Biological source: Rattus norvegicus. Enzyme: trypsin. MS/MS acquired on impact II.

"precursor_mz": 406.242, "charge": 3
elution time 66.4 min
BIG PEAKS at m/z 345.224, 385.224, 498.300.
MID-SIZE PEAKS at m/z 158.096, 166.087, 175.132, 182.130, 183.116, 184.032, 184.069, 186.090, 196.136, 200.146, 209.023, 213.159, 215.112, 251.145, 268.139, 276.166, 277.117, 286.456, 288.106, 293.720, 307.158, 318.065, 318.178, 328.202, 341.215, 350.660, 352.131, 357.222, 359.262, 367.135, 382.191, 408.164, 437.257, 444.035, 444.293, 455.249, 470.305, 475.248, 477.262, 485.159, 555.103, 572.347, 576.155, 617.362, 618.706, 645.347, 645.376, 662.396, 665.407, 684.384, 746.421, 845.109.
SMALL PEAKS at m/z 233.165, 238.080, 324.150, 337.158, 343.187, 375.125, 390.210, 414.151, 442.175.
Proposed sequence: RDLLFQVLGR
Estimated confidence: 99%
Mods: none | Theoretical neutral mass: 1215.7088 Da | Cleavages seen: 5 of 9 | Neutral mass: 1215.704 Da | Order not shown by the fragments: R1-L3, L8-R10
Fragment annotation: 345.22: y3; 444.29: y4; 572.35: y5; 385.22: b3; 498.30: b4; 645.38: b5; 215.11: y2-NH3; 328.20: y3-NH3; 357.22: a3; 470.31: a4